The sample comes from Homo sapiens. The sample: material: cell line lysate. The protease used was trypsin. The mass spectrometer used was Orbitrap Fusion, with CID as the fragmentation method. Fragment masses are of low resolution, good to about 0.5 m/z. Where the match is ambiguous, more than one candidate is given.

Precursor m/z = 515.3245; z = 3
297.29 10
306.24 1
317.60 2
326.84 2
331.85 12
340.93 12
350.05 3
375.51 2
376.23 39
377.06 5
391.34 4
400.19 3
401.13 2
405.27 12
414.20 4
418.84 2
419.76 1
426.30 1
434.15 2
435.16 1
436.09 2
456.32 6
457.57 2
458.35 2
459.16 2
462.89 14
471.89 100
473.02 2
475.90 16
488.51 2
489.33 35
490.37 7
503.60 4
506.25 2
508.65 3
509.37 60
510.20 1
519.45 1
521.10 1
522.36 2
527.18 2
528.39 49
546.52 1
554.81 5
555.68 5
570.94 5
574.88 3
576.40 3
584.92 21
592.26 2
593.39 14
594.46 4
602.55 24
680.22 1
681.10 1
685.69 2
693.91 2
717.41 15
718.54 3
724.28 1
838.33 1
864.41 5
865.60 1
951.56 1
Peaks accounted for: 376.23: y_1; 489.33: y_2; 602.55: y_3; 717.41: y_4; 864.41: y_5; 951.56: y_6; 456.32: b_2; 593.39: b_3; 297.29: b_3^2; 340.93: b_4^2; 414.20: b_5^2; 471.89: b_6^2; 528.39: b_7^2; 584.92: b_8^2; 331.85: b_4-H2O^2; 405.27: b_5-H2O^2; 462.89: b_6-H2O^2; 509.37: prec-H2O^3; 377.06: y_1+i; 490.37: y_2+i; 594.46: b_3+i; 718.54: y_4+i; 865.60: y_5+i
Likeliest peptide: [+229.1629]-LLHSFDLLK[+229.1629] (prob. 99%)
Elemental formula: C68[13C]8H124N14[15N]2O17
Calculated monoisotopic mass: 1542.9539 Da
Precursor mass error: -1.5 ppm
Bond coverage: 7 of 8
Protein match: Eukaryotic translation initiation factor 2A (EIF2A, Q9BY44)
Species: Homo sapiens